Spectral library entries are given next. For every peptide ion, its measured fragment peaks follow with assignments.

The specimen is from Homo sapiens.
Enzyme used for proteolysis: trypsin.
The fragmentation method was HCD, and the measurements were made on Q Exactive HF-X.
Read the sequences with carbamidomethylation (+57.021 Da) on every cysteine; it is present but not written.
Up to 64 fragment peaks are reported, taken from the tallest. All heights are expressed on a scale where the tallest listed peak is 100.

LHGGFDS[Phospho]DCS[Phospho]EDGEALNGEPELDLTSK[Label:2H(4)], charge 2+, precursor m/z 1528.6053
204.087 ... 11.26; 227.101 ... 6.70 EP internal; 238.170 ... 10.38 y2; 251.151 ... 22.38 b2; 261.089 ... 7.32; 278.190 ... 4.78; 300.252 ... 21.58; 339.217 ... 11.41 y3
366.140 ... 7.22; 399.178 ... 5.08 HGGF internal; 452.302 ... 24.39 y4; 455.213 ... 13.61 PELD internal; 484.266 ... 5.44 a5; 512.268 ... 5.83 b5; 567.330 ... 16.83 y5; 627.288 ... 17.10 b6
651.329 ... 5.98; 669.352 ... 6.26; 680.412 ... 11.88 y6; 696.311 ... 5.67 b7-98; 791.029 ... 4.74; 796.595 ... 4.94; 811.336 ... 11.80 b8-98; 905.492 ... 8.80
906.507 ... 100.00 y8; 909.313 ... 10.74 b8; 943.486 ... 5.00; 969.390 ... 5.51; 1035.559 ... 6.22 y9; 1092.574 ... 28.52 y10; 1138.370 ... 10.60 b10-98; 1206.612 ... 32.84 y11
1267.390 ... 5.77; 1268.421 ... 7.03; 1284.461 ... 7.65; 1305.545 ... 6.56; 1312.515 ... 6.45; 1319.694 ... 13.77 y12; 1376.122 ... 7.60; 1379.574 ... 9.25
1382.441 ... 13.93 b12-98; 1385.123 ... 19.75; 1390.751 ... 22.02 y13; 1391.724 ... 8.98; 1413.111 ... 13.94; 1421.615 ... 16.82; 1430.624 ... 61.57; 1434.124 ... 9.75
1470.584 ... 14.98; 1471.120 ... 10.40; 1471.591 ... 14.98; 1479.670 ... 34.67; 1480.113 ... 32.32; 1511.655 ... 6.30; 1568.489 ... 9.96 b14-98; 1576.797 ... 36.99 y15
1577.836 ... 9.25; 1639.536 ... 8.53 b15-98; 1691.808 ... 12.88 y16; 1752.644 ... 11.19; 1954.739 ... 20.04; 2052.728 ... 15.80 b19-98
Chance of being right: 0.99

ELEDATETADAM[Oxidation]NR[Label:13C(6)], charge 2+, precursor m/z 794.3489
209.611 ... 13.68; 215.139 ... 67.38 a2; 225.123 ... 34.25 b2-18; 243.134 ... 37.92 b2; 245.077 ... 27.73 ED internal; 270.108 ... 12.56; 295.182 ... 10.29 y2; 300.155 ... 13.85
316.115 ... 21.75 EDA internal; 331.197 ... 17.93; 342.128 ... 11.91; 354.168 ... 17.87 b3-18; 399.150 ... 18.65; 406.254 ... 52.73; 428.251 ... 84.18; 429.196 ... 11.23 LEDA internal
449.257 ... 19.71 y4-64; 469.193 ... 41.36 b4-18; 487.206 ... 12.65 b4; 513.257 ... 37.33 y4; 540.230 ... 10.97 b5-18; 564.284 ... 17.00 y5-64; 619.348 ... 11.25; 623.272 ... 15.12
624.374 ... 14.92; 628.283 ... 38.55 y5; 635.328 ... 17.32; 641.280 ... 17.18 b6-18; 650.622 ... 12.67; 650.954 ... 10.38; 660.863 ... 14.62; 676.850 ... 13.49
683.282 ... 10.95; 696.365 ... 16.69; 696.842 ... 17.65; 699.320 ... 47.68 y6; 701.341 ... 11.81; 715.368 ... 13.37; 721.342 ... 21.62; 736.369 ... 50.88 y7-64
745.363 ... 12.34; 745.885 ... 40.48; 746.350 ... 28.39; 753.340 ... 11.60; 754.920 ... 12.83; 800.368 ... 95.51 y7; 834.508 ... 15.92; 865.420 ... 32.86
911.397 ... 12.38 y8-18; 929.408 ... 71.14 y8; 966.458 ... 66.46 y9-64; 1012.438 ... 10.96 y9-18; 1030.457 ... 100.00 y9; 1037.494 ... 21.73 y10-64; 1085.589 ... 22.86; 1101.493 ... 31.30 y10
1152.521 ... 30.52 y11-64; 1154.496 ... 11.27; 1161.533 ... 10.82; 1183.557 ... 14.94; 1216.523 ... 50.63 y11; 1263.570 ... 12.79; 1281.559 ... 15.50 y12-64; 1345.569 ... 20.87 y12
Chance of being right: 0.99